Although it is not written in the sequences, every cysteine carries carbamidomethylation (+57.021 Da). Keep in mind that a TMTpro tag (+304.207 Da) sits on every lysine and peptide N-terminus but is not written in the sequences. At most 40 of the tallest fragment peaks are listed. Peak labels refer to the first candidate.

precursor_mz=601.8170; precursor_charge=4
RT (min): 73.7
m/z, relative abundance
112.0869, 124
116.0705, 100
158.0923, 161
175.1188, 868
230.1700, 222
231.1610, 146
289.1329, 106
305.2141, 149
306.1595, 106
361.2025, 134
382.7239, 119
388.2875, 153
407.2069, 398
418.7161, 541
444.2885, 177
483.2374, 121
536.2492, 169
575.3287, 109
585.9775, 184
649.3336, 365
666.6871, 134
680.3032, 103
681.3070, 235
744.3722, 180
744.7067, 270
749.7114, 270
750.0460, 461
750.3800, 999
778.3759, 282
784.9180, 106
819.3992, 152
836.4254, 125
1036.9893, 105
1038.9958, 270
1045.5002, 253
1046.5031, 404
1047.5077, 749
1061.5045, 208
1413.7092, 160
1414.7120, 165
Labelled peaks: 175.1188 is y1, 306.1595 is y2, 407.2069 is y3, 536.2492 is y4, 649.3336 is y5, 778.3759 is y6, 784.9180 is y10++, 231.1610 is b1++, 361.2025 is b3++, 836.4254 is b4, 418.7161 is b4++, 483.2374 is b5++, 585.9775 is b9+++, 666.6871 is b11+++, 158.0923 is y1-NH3, 289.1329 is y2-NH3, 575.3287 is b2-NH3, 819.3992 is b4-NH3, 112.0869 is R-NH3 immonium, 305.2141 is intact tag
Putative IDs:
- RMEDETQKELETMR	0.99
Modified residues: only the fixed ones; Theoretical neutral mass: 2403.2383 Da; Cleavages seen: 10 of 13; Protein's organism: Homo sapiens; Order not shown by the fragments: M2-E3, T6-K8

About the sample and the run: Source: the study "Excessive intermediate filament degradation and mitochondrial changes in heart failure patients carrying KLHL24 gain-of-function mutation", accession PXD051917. The sample was sourced from Homo sapiens. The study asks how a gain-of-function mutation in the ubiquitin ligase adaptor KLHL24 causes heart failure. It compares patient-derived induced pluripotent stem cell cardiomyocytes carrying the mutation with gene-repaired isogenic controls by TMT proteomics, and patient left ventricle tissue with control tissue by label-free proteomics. Digested with trypsin. Precursors were fragmented using HCD; instrument: Orbitrap Exploris 480.